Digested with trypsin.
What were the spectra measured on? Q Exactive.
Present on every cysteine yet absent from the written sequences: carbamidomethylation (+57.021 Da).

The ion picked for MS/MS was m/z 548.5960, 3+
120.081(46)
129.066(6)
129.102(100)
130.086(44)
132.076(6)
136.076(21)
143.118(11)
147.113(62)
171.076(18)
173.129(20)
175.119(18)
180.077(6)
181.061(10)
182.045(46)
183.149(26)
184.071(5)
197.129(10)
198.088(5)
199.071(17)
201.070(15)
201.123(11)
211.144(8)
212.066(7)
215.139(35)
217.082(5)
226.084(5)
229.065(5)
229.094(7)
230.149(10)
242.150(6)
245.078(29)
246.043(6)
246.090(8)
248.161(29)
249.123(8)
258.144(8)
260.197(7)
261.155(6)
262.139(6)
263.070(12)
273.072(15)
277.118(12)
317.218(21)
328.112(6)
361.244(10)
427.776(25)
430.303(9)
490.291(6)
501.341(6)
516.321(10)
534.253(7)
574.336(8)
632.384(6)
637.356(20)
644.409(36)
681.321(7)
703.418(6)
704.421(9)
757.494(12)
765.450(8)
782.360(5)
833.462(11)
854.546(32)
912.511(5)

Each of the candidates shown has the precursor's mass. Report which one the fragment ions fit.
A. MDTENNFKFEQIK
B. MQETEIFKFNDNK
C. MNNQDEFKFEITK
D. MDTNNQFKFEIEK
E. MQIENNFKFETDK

Candidate C. Totals of matched b and y ions: 2 for A, 2 for B, 8 for C, 1 for D and 2 for E.

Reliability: secure, 99%
Assigned peaks: 129.102 y1-18; 147.113 y1; 120.081 immonium F; 130.086 y1-17; 248.161 y2; 637.356 y5; 361.244 y3; 230.149 y2-18; 246.090 b2; 765.450 y6; 490.291 y4; 912.511 y7; 229.065 b2-17
Further peaks fit a co-eluting peptide: DM[+15.9949]EAMAIGLK/2 at m/z 547.76, with 260.197 y2; 263.070 b2; 317.218 y3; 430.303 y4; 501.341 y5; 632.384 y6; 703.418 y7